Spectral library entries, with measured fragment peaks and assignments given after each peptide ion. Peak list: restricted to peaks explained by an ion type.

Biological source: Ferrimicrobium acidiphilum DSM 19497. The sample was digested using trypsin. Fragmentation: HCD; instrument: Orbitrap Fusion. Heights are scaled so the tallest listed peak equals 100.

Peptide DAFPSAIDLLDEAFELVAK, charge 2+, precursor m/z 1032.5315
317.216	10	y_3
369.212	10	internal PSAI
865.969	100	y_16++
906.502	11	y_8
939.513	14	y_17++
1021.520	26	y_9
1134.615	24	y_10
1247.679	12	y_11
1362.716	58	y_12
1475.804	20	y_13
1546.817	10	y_14
1730.934	34	y_16
Conf.: 99%

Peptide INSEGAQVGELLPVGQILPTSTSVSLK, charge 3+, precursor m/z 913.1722
169.133	4	internal PV-CO
186.087	3	internal GQ
197.128	4	internal PV
254.150	4	internal PVG
299.171	3	internal AQV
382.209	20	internal PVGQ
460.259	11	y_9++
495.293	9	internal PVGQI
516.800	3	y_10++
572.267	3	b_6
608.378	9	internal PVGQIL
700.326	5	b_7
763.945	27	y_15++
781.388	2	b_8-H2O
782.371	5	b_8-NH3
799.397	11	b_8
820.486	4	y_16++
820.989	6	y_16++ 13C
822.460	3	y_8
919.510	100	y_9
967.458	2	b_10-H2O
985.463	10	b_10
1032.595	45	y_10
1080.543	3	b_11-H2O
1081.526	8	b_11-NH3
1098.543	16	b_11
1145.679	12	y_11
1193.620	6	b_12-H2O
1194.605	15	b_12-NH3
1211.626	33	b_12
1273.732	5	y_12
1330.757	14	y_13
1407.756	3	b_14
1429.819	2	y_14
1526.878	21	y_15
1592.825	6	b_16
1705.899	2	b_17
Conf.: 99%